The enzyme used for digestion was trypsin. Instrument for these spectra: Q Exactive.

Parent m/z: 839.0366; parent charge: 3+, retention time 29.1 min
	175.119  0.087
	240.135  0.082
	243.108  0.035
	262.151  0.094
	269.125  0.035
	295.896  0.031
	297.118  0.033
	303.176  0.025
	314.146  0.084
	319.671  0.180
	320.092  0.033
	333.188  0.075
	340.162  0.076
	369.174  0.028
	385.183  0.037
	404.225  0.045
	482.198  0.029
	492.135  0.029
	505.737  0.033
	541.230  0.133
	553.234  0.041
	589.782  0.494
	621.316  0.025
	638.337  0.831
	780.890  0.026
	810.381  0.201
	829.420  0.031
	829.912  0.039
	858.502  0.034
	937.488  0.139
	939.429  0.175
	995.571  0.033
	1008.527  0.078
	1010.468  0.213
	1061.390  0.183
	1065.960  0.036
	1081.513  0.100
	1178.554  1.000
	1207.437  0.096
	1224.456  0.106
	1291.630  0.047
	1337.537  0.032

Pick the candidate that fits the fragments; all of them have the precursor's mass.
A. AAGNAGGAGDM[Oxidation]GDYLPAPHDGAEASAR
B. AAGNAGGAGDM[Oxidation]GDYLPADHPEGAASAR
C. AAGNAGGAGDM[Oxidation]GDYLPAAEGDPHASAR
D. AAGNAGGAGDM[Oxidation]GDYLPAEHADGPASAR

Candidate C, AAGNAGGAGDM[Oxidation]GDYLPAAEGDPHASAR. The counts of b and y ions that match are 15 for A, 15 for B, 19 for C and 15 for D.

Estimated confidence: 0.99
Assignments:
- y1, 175.119
- internal-PAA, 240.135
- internal-AGN, 243.108
- b4-17, 297.118
- b4, 314.146
- y6(2+), 319.671
- internal-GDM[Oxidation], 320.092
- y3, 333.188
- internal-PAAE, 369.174
- b5, 385.183
- y4, 404.225
- b7-17, 482.198
- y10(2+), 505.737
- b8-17, 553.234
- y12(2+), 589.782
- y6-17, 621.316
- y6, 638.337
- y8, 810.381
- y9, 939.429
- y10, 1010.468
- b13, 1061.390
- y22(2+), 1065.960
- y11, 1081.513
- y12, 1178.554
- b14-17, 1207.437
- b14, 1224.456
- y13, 1291.630
- b15, 1337.537